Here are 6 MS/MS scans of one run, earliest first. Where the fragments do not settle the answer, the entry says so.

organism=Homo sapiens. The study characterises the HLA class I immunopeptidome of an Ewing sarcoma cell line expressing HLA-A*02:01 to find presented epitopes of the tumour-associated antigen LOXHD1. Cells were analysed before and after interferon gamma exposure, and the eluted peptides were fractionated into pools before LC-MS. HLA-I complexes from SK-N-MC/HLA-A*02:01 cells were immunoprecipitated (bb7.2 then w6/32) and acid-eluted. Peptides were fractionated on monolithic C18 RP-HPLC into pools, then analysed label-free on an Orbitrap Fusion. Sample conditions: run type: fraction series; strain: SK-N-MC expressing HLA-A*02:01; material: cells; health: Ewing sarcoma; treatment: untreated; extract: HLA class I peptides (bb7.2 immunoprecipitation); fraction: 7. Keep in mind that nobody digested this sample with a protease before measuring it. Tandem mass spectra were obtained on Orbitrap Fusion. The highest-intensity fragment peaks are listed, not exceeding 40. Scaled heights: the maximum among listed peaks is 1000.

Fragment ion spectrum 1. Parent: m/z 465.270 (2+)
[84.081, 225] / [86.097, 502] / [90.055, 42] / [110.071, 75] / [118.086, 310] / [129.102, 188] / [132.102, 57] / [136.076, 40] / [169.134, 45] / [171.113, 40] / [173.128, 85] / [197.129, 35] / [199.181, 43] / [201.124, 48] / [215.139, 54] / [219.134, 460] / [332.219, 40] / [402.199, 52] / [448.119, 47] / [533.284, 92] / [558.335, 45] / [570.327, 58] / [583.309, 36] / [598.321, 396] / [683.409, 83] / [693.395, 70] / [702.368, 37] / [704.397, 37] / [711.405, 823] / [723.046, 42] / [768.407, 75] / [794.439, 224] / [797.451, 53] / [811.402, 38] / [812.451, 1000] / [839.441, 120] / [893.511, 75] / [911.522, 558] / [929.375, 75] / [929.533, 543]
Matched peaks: no ion series assigned
Rank 1: no reliable match

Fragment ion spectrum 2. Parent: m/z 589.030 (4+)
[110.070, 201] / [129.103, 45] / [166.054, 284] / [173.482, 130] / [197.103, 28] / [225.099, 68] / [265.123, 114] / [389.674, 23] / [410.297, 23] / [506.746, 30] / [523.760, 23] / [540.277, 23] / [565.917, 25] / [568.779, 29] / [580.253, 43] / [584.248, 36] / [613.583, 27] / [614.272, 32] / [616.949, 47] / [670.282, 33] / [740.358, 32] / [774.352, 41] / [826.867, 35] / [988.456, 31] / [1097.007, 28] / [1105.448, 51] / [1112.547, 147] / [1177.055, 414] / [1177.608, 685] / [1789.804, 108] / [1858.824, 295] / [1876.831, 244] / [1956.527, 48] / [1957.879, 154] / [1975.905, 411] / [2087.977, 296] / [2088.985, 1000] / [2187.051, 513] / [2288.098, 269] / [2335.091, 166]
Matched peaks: 166.054 = y1, 265.123 = y2, 225.099 = b2, 826.867 = b15(2+), 1789.804 = b16, 1876.831 = b17, 1975.905 = b18, 988.456 = b18(2+), 2088.985 = b19, 1105.448 = b10-18, 774.352 = b14-18(2+), 1858.824 = b17-18, 1957.879 = b18-18, 197.103 = a2, 1177.055 = precursor(2+), 110.070 = imm. H
Rank 1: HSWSNGHTESILSESHSVIVM(+15.99)
Conf.: high
Calculated monoisotopic mass: 2352.0805 Da
Backbone bonds with an ion: 7 of 20
Protein match: Pro-neuregulin-1, membrane-bound isoform (NRG1, Q02297)

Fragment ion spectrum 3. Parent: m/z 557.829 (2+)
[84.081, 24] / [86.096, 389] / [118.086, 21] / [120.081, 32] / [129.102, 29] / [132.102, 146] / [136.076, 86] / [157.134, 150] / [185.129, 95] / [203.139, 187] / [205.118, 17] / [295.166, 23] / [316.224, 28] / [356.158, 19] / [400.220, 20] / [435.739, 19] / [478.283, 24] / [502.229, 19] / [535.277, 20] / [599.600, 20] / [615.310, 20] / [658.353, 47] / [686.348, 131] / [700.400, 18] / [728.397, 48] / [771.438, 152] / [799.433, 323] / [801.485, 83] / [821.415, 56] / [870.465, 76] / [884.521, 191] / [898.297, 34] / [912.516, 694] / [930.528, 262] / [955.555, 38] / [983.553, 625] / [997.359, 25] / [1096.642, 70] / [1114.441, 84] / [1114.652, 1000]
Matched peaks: 132.102 = y1, 203.139 = y2, 316.224 = y3, 801.485 = y7, 930.528 = y8, 185.129 = b2, 686.348 = b6, 799.433 = b7, 400.220 = b7(2+), 912.516 = b8, 983.553 = b9, 157.134 = a2, 658.353 = a6, 771.438 = a7, 884.521 = a8, 955.555 = a9, 1114.652 = precursor, 502.229 = internal-ESRE, 86.096 = imm. L/I
Rank 1: ALESRELLAL
Conf.: high
Calculated monoisotopic mass: 1113.6394 Da
Backbone bonds with an ion: 6 of 9
Protein match: 60S ribosomal export protein NMD3 (NMD3, Q96D46)

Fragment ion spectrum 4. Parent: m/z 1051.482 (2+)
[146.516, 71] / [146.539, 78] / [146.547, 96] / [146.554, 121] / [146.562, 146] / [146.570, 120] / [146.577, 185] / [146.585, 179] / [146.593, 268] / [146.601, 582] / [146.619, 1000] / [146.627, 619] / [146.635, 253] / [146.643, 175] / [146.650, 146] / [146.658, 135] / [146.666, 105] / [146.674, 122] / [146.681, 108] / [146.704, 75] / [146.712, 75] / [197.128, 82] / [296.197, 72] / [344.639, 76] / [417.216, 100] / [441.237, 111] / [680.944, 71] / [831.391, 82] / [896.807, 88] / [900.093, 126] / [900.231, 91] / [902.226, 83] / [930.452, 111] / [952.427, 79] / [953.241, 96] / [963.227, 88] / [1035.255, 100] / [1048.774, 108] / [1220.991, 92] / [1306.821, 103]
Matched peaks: no ion series assigned
Rank 1: no reliable match

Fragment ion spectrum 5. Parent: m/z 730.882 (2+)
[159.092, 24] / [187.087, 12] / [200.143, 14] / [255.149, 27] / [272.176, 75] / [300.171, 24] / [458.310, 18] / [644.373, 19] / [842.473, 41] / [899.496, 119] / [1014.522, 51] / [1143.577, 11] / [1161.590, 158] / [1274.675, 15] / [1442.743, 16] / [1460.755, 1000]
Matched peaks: 458.310 = y4, 644.373 = y6, 842.473 = y8, 899.496 = y9, 1014.522 = y10, 1161.590 = y11, 1274.675 = y12, 300.171 = b2, 1143.577 = y11-18, 272.176 = a2, 1460.755 = precursor, 159.092 = imm. W
Rank 1: WIFDGPTGEGRLL
Conf.: high
Calculated monoisotopic mass: 1459.7460 Da
Backbone bonds with an ion: 7 of 12

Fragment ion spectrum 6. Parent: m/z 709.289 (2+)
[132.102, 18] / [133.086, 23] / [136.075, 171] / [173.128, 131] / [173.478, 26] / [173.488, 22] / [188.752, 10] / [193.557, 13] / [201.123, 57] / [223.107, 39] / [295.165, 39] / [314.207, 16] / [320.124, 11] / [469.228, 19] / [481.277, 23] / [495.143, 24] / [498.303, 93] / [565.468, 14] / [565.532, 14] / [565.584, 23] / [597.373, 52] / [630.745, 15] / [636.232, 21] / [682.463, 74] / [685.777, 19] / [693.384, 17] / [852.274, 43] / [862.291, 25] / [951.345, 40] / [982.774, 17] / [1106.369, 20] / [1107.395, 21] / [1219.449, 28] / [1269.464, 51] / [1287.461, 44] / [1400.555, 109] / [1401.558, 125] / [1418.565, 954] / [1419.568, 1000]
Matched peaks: no ion series assigned
Rank 1: not identified